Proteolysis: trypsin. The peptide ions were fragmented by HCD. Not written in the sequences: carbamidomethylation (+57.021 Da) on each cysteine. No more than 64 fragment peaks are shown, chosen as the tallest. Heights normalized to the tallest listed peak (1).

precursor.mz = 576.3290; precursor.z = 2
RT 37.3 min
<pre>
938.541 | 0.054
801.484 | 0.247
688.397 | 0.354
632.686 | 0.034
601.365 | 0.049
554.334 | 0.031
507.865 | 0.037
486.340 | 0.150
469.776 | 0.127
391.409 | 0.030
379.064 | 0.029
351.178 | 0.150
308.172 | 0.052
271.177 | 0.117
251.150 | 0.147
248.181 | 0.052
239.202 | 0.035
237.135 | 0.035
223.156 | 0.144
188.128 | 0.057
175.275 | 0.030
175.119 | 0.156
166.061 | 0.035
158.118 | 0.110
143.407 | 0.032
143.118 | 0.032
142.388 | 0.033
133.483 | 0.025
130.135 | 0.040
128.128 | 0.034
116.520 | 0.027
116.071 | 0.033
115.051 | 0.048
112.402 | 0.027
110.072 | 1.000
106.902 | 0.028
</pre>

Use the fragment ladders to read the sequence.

The precursor at m/z 576.3290, charge 2+, has a neutral mass of 1150.643 Da.

y series, C-terminal end first, starting from the mass of water plus a proton (19.018):
y1 175.119: +156.101 = R
y? 486.340: +311.221 = unidentified residues
y? 601.365: +115.025 = D
y? 688.397: +87.032 = S
y? 801.484: +113.087 = L/I
y? 938.541: +137.057 = H
Remainder from the last y ion to MH+: 213.11 = a mass that would fit G + R, or N + V

From the N-terminus, the b series, with one proton (1.007) as its origin:
b? 115.051: +114.044 = a mass that would fit N, or G + G
b? 351.178: +236.127 = a mass that would fit H + V

From b 115.051, y 938.541 and the neutral mass: 99.07 = V

Putting the steps together: <gap 114.044>VHLSD<gap 311.221>R. This is not a full sequence. L is written for L/I.

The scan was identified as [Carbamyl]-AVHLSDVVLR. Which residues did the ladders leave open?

[Carbamyl]-A accounts for the 114.044 gap (calc. 114.043).
VVL accounts for the 311.221 gap (calc. 311.221).
Peptide mass: 1150.646 Da (calculated).

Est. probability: 99%
Fragment ions: imm. H 110.072, y6 688.397, y7 801.484, y1 175.119, y4 486.340, b3 351.178, int. HL 251.150, int. HL-CO 223.156, y8(2+) 469.776, y2-NH3 271.177, y8 938.541, y5 601.365, b1 115.051, int. VH 237.135